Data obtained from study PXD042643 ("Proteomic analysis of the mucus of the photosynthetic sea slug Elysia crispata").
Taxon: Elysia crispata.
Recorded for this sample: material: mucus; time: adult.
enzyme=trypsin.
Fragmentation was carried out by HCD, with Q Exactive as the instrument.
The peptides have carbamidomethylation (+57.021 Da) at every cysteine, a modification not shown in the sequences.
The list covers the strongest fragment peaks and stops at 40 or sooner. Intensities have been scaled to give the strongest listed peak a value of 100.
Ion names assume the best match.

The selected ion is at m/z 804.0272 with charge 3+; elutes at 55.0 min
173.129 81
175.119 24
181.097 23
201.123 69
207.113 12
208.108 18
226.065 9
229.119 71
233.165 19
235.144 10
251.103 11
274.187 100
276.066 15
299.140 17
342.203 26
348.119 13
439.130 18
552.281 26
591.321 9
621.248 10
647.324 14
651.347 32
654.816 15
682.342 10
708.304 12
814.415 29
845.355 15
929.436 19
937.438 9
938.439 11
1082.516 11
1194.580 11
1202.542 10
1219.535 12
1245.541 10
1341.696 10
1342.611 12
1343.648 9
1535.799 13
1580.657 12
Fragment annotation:
mz,ion
175.119,y1 +R
274.187,y2 +V
552.281,y4 +YD
651.347,y5 +V
814.415,y6 +Y
929.436,y7 +D
1245.541,y10 +DNS
208.108,b2-H2O
647.324,b5-H2O
Suggested sequence: QPYYIHSFEDNSDYVYDVR (0.90)
Theoretical neutral mass: 2409.0550 Da
Matched intensity: 32%
Cleavages seen: 7 of 18
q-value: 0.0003
From protein: Cytoplasmic dynein 1 intermediate chain 2 (RRG08_064682, A0AAE0YHA0)
Precursor neutral mass: 2409.060 Da